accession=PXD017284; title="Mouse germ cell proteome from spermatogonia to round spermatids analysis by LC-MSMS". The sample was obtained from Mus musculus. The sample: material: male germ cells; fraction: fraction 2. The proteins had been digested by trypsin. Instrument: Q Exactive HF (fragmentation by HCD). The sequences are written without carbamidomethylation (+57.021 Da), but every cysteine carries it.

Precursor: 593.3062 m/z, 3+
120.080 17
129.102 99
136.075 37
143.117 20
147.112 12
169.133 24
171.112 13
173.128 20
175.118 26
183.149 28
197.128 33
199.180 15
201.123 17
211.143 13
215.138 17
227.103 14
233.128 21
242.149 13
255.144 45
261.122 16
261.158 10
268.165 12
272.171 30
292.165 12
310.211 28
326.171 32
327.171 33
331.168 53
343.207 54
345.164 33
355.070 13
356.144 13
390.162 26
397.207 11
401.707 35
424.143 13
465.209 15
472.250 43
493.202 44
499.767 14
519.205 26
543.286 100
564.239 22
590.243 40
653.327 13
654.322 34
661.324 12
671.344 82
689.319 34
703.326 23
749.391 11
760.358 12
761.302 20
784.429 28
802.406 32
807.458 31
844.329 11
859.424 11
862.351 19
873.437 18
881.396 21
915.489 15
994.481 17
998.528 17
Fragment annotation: 175.12 y_1 +R; 272.17 y_2 +P; 343.21 y_3 +A; 472.25 y_4 +E; 543.29 y_5 +A; 671.34 y_6 +Q; 784.43 y_7 +L; 292.17 b_2 +YK; 881.40 b_7; 994.48 b_8 +L; 802.41 b_14^2+; 255.14 y_2-17; 654.32 y_6-17; 327.17 y_6-18^2+; 390.16 PYE internal; 519.21 PYEE internal; 590.24 PYEEA internal; 703.33 PYEEAL internal; 136.08 immonium Y
Leading candidate: YKPYEEALLQAEAPR
Est. probability: 99%
Lower-ranked matches: -
Modified residues: none | Formula: C81H124N20O25 | Theoretical neutral mass: 1776.9046 Da | Precursor mass error: -4.4 ppm | Matched intensity: 42% | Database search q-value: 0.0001 | Protein: Spliceosome associated factor 3, U4/U6 recycling protein (Sart3, Q9JLI8) | Organism: Mus musculus | Measured neutral mass: 1776.897 Da | Residues whose order the peaks leave open: Y1-K2, P3-A7